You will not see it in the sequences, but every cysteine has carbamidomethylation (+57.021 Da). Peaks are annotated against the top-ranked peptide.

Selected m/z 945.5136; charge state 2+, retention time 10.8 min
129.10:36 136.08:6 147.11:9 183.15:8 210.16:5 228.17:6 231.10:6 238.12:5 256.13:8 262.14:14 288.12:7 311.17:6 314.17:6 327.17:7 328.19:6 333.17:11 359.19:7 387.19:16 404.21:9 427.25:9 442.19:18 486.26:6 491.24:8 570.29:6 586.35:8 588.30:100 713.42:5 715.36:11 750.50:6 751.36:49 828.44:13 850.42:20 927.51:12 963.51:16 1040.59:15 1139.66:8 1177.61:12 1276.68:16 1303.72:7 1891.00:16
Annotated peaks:
y1-H2O: 129.10
immonium Y: 136.08
y1: 147.11
b2-H2O: 210.16
b2: 228.17
internal-TE: 231.10
internal-PSA-H2O: 238.12
internal-PSA: 256.13
y2: 262.14
internal-TEG: 288.12
internal-VVD: 314.17
internal-PSAA: 327.17
internal-DVI: 328.19
y3: 333.17
y4-NH3: 387.19
y4: 404.21
internal-VDVI: 427.25
internal-PSAAD: 442.19
y5: 491.24
y6-H2O: 570.29
y6: 588.30
b7: 713.42
y7: 751.36
b8: 828.44
y8: 850.42
b9: 927.51
y9: 963.51
b10: 1040.59
b11: 1139.66
y11: 1177.61
y12: 1276.68
Candidates:
* KVTEGVVDVIVYPSAADK | 0.99
PTMs: none
Molecular formula: C85H140N20O28
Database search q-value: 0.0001
Measured neutral mass: 1889.013 Da

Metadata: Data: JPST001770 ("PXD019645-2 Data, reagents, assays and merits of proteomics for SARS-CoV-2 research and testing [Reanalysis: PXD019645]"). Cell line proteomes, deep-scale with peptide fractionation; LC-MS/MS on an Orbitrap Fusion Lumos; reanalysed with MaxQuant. Protease for the digest: trypsin. Acquired on Orbitrap Fusion Lumos.